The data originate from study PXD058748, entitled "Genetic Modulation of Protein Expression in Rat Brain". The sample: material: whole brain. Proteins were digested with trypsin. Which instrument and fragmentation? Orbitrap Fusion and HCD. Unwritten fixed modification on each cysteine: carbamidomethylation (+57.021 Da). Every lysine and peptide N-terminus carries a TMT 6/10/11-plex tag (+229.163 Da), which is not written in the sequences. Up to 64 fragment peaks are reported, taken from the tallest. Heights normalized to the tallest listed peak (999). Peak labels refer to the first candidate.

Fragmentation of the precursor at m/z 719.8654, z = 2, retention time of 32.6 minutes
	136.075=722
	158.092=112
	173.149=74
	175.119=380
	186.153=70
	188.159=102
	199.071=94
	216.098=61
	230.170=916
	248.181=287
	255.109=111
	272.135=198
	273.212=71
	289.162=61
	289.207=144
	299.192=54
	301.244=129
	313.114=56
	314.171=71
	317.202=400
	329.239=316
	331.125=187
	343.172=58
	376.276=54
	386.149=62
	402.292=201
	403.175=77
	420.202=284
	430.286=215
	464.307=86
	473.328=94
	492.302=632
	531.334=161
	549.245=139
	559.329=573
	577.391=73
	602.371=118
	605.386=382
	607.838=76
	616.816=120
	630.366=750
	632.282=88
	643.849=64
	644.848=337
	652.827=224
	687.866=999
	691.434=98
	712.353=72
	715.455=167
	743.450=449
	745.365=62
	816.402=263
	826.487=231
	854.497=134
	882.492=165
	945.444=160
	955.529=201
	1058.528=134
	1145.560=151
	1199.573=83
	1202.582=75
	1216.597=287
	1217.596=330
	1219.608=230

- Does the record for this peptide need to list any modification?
  Yes: oxidation on M6.

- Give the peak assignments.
  175.12 is y1 | 289.16 is y2 | 420.20 is y3 | 549.25 is y4 | 317.20 is b1 | 430.29 is b2 | 559.33 is b3 | 630.37 is b4 | 743.45 is b5 | 158.09 is y1-NH3 | 272.14 is y2-NH3 | 403.18 is y3-NH3 | 632.28 is y5-CH4SO | 745.37 is y6-CH4SO | 816.40 is y7-CH4SO | 945.44 is y8-CH4SO | 1058.53 is y9-CH4SO | 826.49 is b6-CH4SO | 955.53 is b7-CH4SO | 289.21 is a1 | 402.29 is a2 | 531.33 is a3 | 602.37 is a4 | 715.46 is a5 | 687.87 is p-CH4SO++ | 314.17 is internal IEA | 230.17 is intact tag

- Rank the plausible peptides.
  SIEALM[+15.9949]EMNR [high, 99%]

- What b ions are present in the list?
  b1, b2, b3, b4 and b5.

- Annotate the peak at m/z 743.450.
  m/z 743.450: b5, the first 5 residues (SIEAL), charge 1+.